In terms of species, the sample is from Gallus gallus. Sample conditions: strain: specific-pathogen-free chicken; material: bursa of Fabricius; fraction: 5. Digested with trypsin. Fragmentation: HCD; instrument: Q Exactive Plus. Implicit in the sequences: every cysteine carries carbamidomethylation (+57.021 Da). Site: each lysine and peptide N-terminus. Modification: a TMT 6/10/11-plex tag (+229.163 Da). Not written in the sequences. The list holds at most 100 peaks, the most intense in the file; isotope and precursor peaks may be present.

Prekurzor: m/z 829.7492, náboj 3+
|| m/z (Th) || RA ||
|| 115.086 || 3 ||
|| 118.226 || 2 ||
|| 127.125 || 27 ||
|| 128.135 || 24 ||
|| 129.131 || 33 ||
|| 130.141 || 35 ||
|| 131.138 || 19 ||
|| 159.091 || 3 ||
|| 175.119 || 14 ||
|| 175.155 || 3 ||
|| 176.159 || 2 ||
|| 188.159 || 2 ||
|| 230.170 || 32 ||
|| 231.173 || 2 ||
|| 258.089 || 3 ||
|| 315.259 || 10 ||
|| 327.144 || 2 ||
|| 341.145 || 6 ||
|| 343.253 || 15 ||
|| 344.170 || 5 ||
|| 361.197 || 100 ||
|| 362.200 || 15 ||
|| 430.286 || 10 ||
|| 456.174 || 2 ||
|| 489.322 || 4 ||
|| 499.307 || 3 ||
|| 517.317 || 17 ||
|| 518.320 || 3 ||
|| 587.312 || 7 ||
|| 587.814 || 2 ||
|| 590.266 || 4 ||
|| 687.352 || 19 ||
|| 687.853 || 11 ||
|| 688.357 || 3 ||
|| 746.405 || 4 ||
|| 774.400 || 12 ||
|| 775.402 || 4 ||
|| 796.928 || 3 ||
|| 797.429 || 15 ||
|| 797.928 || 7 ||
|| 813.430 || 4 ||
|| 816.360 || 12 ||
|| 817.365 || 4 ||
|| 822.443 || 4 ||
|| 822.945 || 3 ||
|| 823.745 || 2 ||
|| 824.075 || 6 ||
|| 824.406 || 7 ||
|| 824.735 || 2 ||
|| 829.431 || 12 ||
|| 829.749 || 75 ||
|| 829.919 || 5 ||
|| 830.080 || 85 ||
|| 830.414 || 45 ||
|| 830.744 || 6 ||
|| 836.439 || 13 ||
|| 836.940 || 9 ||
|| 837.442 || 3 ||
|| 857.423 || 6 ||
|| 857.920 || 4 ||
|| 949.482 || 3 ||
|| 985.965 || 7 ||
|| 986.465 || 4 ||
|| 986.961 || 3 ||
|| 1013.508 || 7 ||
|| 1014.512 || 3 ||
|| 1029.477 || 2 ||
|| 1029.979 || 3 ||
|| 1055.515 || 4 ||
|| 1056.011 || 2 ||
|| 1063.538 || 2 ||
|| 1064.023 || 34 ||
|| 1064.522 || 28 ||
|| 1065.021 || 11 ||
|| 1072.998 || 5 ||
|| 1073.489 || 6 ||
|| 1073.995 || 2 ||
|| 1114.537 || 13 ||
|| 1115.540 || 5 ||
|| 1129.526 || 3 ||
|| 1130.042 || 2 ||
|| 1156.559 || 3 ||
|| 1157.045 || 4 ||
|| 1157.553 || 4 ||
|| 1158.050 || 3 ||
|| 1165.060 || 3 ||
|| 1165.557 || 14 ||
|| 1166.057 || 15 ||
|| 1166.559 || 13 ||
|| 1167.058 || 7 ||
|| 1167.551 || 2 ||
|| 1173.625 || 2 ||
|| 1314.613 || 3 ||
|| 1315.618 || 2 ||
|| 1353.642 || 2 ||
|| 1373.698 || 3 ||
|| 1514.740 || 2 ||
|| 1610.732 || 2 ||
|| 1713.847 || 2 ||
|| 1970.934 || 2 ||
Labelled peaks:
ion	m/z
reporter	127.125
reporter	128.135
reporter	129.131
reporter	130.141
reporter	131.138
imm W	159.091
y1	175.119
cleaved tag	230.170
cleaved tag+i	231.173
int(PC)	258.089
a1	315.259
int(PQD)	341.145
b1	343.253
y2-NH3	344.170
y2	361.197
y2+i	362.200
b2	430.286
int(PEND)	456.174
a3	489.322
b3-H2O	499.307
b3	517.317
b3+i	518.320
y7²⁺	587.312
y7²⁺+i	587.814
y4	590.266
y9²⁺	687.352
y9²⁺+i	687.853
y9²⁺+2i	688.357
a5	746.405
b5	774.400
b5+i	775.402
y6	816.360
y6+i	817.365
prec-H2O³⁺	823.745
prec-NH3³⁺	824.075
prec-NH3³⁺+i	824.406
prec-NH3³⁺+2i	824.735
prec³⁺	829.749
prec³⁺+i	830.080
prec³⁺+2i	830.414
prec³⁺+3i	830.744
b11²⁺	836.439
b11²⁺+i	836.940
b11²⁺+2i	837.442
y12²⁺	857.423
y12²⁺+i	857.920
b13²⁺	949.482
y14²⁺	985.965
y14²⁺+i	986.465
y14²⁺+2i	986.961
y15²⁺	1029.477
y15²⁺+i	1029.979
b15-NH3²⁺	1055.515
b15-NH3²⁺+i	1056.011
b15²⁺	1064.023
b15²⁺+i	1064.522
b15²⁺+2i	1065.021
y16²⁺	1072.998
b8	1114.537
b8+i	1115.540
y7	1173.625
b10	1314.613
b10+i	1315.618
y9	1373.698
y12	1713.847
y14	1970.934
Proposed peptide: ISSPCPQDAEKPENDWR
Match probability: 0.99
Other possibilities: none
PTMs: only the fixed ones | Molecular formula: C101[13C]8H169N27[15N]2O35S | Mass error: -0.3 ppm | Matched intensity: 84% | Bonds covered: 10 of 16 | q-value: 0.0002 | Source protein: Sorbin and SH3 domain containing 1 (SORBS1, A0A8V0ZRL0) | Taxon: Gallus gallus | Neutral mass: 2486.226 Da | Stretches of unproven order: P4-C5, P6-D8, A9-E10, P12-E13, N14-D15